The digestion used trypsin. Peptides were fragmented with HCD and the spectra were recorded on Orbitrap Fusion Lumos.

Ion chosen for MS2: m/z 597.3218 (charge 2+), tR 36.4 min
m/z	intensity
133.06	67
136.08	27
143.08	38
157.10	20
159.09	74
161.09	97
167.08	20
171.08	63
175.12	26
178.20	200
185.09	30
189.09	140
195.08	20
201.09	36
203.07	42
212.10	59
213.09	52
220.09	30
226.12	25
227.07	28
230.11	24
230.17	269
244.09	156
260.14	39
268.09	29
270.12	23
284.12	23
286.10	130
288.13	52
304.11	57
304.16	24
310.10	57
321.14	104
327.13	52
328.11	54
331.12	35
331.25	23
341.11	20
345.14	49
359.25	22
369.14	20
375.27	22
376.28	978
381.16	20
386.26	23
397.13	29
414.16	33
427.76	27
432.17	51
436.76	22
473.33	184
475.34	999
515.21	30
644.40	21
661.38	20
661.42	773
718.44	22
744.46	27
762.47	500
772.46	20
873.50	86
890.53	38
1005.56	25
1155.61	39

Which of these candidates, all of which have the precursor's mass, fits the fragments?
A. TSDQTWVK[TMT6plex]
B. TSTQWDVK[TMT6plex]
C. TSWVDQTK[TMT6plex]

The answer is A.

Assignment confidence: near certain
Interpreted peaks: Imm-W at 159.09, a2 at 161.09, b2-H2O at 171.08, b2 at 189.09, internal-SD at 203.07, internal-QT-H2O at 212.10, internal-QT at 230.11, intact tag at 230.17, internal-DQ at 244.09, internal-TW-CO at 260.14, internal-TW-H2O at 270.12, b3-H2O at 286.10, internal-TW at 288.13, b3 at 304.11, internal-DQT-H2O at 327.13, internal-SDQ at 331.12, internal-DQT at 345.14, y1-NH3 at 359.25, y1 at 376.28, b4-H2O at 414.16, b4 at 432.17, y5-H2O(2+) at 436.76, y2 at 475.34, b5-H2O at 515.21, y3-NH3 at 644.40, y3 at 661.42, y4-H2O at 744.46, y4 at 762.47, y5-NH3 at 873.50, y5 at 890.53, y6 at 1005.56